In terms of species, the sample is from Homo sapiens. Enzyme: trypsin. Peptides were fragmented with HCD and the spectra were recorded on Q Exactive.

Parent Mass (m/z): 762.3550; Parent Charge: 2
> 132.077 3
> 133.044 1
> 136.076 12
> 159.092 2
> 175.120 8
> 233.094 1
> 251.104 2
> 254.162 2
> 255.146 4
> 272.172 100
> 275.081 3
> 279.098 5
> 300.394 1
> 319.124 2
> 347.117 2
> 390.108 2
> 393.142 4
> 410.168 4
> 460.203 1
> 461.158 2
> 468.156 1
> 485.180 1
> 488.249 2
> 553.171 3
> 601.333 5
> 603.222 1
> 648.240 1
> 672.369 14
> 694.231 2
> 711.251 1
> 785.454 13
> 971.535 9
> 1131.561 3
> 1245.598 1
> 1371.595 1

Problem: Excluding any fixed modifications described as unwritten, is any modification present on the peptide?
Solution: Yes, modified as follows: carbamidomethylation on C4.

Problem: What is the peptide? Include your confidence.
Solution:
#1 YDNC[Carbamidomethyl]WLALTDPR	99%

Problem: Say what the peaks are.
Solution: 133.044 Imm-C(cam), 136.076 Imm-Y, 159.092 Imm-W, 175.120 y1, 251.104 a2, 254.162 y2-H2O, 255.146 y2-NH3, 272.172 y2, 275.081 int NC[Carbamidomethyl], 279.098 b2, 319.124 int C[Carbamidomethyl]W-CO, 347.117 int C[Carbamidomethyl]W, 390.108 int DNC[Carbamidomethyl], 393.142 b3, 460.203 int C[Carbamidomethyl]WL, 488.249 y4, 553.171 b4, 601.333 y5, 672.369 y6, 785.454 y7, 971.535 y8, 1131.561 y9, 1245.598 y10

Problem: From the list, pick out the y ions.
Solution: y1, y2, y4, y5, y6, y7, y8, y9 and y10.